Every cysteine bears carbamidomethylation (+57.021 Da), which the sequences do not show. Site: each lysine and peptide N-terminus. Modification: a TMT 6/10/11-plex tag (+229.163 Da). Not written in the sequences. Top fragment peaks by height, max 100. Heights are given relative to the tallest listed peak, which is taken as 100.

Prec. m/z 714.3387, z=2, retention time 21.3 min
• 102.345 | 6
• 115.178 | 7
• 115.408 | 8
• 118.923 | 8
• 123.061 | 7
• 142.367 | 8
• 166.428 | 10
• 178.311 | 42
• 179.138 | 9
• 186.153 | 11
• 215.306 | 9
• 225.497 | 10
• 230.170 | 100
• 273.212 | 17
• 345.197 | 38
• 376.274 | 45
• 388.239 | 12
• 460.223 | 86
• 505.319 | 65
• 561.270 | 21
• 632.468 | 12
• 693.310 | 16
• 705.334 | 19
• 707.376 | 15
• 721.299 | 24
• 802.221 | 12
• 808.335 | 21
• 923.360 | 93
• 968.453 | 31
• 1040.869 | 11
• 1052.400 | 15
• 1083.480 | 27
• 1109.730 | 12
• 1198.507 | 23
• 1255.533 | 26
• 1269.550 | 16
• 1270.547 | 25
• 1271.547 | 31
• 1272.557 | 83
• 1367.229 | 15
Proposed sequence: DDTCSDEK, high, 99%
Formula: C51[13C]8H96N12[15N]2O24S | Mass error: -1.6 ppm | Explained intensity: 59% | Protein match: Transitional endoplasmic reticulum ATPase (Vcp, Q01853) | Protein positions: 74-81 | Organism: Mus musculus | Neutral mass: 1426.663 Da | Specificity: one end was not made by the enzyme | Residues the ladder does not order: none
Marked peaks:
tag ion 230.170
b1 345.197
y1 376.274
b2 460.223
y2 505.319
b3 561.270
a4 693.310
precursor-H2O 2+ 705.334
y4 707.376
b4 721.299
b5 808.335
b6 923.360
y6 968.453
b7 1052.400
y7 1083.480

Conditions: The biological source of the sample is Mus musculus. Jejunal tissue lysed by bead-beating, trypsin digested, TMT 6-plex labelled, C18 nanoLC 120 min gradient, Orbitrap Fusion Lumos with MS2 and MS3 (SPS) acquisition. Conditions of this sample: material: jejunal tissue. Enzymatic digestion was performed using trypsin. The peptide ions were fragmented by HCD; the mass spectrometer was Orbitrap Fusion Lumos.